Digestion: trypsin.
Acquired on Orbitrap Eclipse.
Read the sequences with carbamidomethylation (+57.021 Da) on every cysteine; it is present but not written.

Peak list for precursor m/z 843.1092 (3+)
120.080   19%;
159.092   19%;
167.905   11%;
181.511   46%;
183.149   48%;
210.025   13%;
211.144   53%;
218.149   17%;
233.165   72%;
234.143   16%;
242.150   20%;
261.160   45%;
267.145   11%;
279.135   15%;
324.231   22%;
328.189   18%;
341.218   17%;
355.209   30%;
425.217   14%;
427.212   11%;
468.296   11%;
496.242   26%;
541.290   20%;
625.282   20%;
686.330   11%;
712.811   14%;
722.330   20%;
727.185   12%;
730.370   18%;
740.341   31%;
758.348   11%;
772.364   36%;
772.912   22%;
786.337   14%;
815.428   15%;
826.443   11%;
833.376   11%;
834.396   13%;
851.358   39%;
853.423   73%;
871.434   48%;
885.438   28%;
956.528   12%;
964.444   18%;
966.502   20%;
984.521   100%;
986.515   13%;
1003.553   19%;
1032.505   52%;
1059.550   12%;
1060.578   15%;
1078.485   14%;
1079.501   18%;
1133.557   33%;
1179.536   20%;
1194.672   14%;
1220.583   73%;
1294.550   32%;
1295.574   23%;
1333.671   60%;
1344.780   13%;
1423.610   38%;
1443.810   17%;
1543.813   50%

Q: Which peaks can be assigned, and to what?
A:
mz,ion
234.143,y2 +SK
496.242,y4 +DF
625.282,y5 +E
772.364,y6 +F
885.438,y7 +L
1032.505,y8 +F
1133.557,y9 +T
1220.583,y10 +S
1333.671,y11 +L
1543.813,y13 +PI
425.217,b4
758.348,b7 +MTT
871.434,b8 +L
984.521,b9 +I
541.290,b10 2+ +P
1194.672,b11 +I
740.341,b7-H2O
853.423,b8-H2O
427.212,b8-H2O 2+
966.502,b9-H2O
956.528,a9
183.149,internal IP-CO
211.144,internal IP
233.165,internal FL-CO
261.160,internal FL
324.231,internal LIP
120.080,immonium F

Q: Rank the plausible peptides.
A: SVHTMTTLIPILSTFLFEDFSK, secure, 99%

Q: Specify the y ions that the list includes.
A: y2, y4, y5, y6, y7, y8, y9, y10, y11 and y13.

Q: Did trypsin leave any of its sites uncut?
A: Missed sites: 0.